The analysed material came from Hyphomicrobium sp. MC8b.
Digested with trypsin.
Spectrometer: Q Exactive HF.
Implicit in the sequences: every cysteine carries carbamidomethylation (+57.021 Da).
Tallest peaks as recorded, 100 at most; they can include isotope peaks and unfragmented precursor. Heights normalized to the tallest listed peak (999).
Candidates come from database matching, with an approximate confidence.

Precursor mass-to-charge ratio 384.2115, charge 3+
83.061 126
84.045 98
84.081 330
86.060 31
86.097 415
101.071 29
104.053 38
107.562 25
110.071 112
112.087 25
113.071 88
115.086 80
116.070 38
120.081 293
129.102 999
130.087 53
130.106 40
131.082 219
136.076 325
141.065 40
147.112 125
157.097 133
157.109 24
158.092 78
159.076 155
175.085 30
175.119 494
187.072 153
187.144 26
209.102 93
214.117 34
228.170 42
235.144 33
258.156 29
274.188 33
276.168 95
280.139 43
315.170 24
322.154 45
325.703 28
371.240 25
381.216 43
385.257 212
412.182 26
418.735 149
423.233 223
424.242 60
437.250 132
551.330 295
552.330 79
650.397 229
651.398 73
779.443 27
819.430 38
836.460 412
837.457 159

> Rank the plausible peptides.
ASGVGEVKFTR, 0.99

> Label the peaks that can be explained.
129.102: int. GV-CO
175.119: y1
836.460: y7
84.081: imm K-NH3
551.330: y4
120.081: imm F
650.397: y5
423.233: y3
131.082: a2
837.457: y7 isotope
159.076: b2
187.072: int. GE
418.735: y7^2+
157.097: int. GV
84.045: imm E-H2O
276.168: y2
552.330: y4 isotope
158.092: y1-NH3
651.398: y5 isotope
381.216: y6-H2O^2+
228.170: int. VK
130.106: int. GV-CO isotope
141.065: b2-H2O
819.430: y7-NH3
214.117: int. GVG
258.156: y2-H2O
325.703: y5^2+
779.443: y6
112.087: imm R-NH3
157.109: y1-H2O
315.170: b4

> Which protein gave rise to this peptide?
3-hydroxyacyl-[acyl-carrier-protein] dehydratase FabA (SAMN04488557_3438, A0A1I7NTJ6, Hyphomicrobium facile), residues 109 to 119; it is shared, with other genes numbering 1.

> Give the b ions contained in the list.
b2 and b4.